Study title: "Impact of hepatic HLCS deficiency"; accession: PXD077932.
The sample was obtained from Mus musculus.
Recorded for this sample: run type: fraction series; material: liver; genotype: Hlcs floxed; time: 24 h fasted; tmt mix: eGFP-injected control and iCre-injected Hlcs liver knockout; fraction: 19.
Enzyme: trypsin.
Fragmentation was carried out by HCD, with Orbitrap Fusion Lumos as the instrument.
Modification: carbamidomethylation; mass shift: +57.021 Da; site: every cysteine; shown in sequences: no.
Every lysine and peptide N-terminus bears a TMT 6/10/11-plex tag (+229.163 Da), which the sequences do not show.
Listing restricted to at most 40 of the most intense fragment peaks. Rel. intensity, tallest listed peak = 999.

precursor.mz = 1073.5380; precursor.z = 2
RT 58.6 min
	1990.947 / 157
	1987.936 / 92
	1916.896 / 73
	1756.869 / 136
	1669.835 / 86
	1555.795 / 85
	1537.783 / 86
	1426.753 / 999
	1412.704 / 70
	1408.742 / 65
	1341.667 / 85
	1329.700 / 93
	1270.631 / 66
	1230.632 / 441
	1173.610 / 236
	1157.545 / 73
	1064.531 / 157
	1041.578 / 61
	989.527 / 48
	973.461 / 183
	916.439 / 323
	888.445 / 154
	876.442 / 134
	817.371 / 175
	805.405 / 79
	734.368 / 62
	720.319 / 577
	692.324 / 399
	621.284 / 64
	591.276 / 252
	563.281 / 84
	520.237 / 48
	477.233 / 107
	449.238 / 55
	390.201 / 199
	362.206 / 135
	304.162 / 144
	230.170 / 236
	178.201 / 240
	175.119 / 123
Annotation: y1+ = 175.119, whole tag = 230.170, y2+ = 304.162, a1+ = 362.206, b1+ = 390.201, a2+ = 449.238, b2+ = 477.233, y4+ = 520.237, a3+ = 563.281, b3+ = 591.276, y5+ = 621.284, a4+ = 692.324, b4+ = 720.319, y6+ = 734.368, y7+ = 805.405, b5+ = 817.371, y8+ = 876.442, a6+ = 888.445, b6+ = 916.439, b7+ = 973.461, y9+ = 989.527, p-H2O++ = 1064.531, b9+ = 1157.545, y11+ = 1173.610, y12+ = 1230.632, b10+ = 1270.631, y13+ = 1329.700, b11+ = 1341.667, y14-H2O+ = 1408.742, b12+ = 1412.704, y14+ = 1426.753, y15-H2O+ = 1537.783, y15+ = 1555.795, y16+ = 1669.835, y17+ = 1756.869
Sequence: CSNEPVGPSIAALTSEER
Confidence in the match: very strong
Mods: only the fixed ones
Molecular formula: C86[13C]4H149N24[15N]O33S
Calculated monoisotopic mass: 2145.0575 Da
Mass error: +1.8 ppm
Explained intensity: 91%
Bond coverage: 15 of 17
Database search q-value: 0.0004
Source protein: Peroxisomal carnitine O-octanoyltransferase (Crot, Q9DC50)
Position in protein: 228-245
Measured neutral mass: 2145.061 Da
Residues the ladder does not order: P8-S9, S15-E16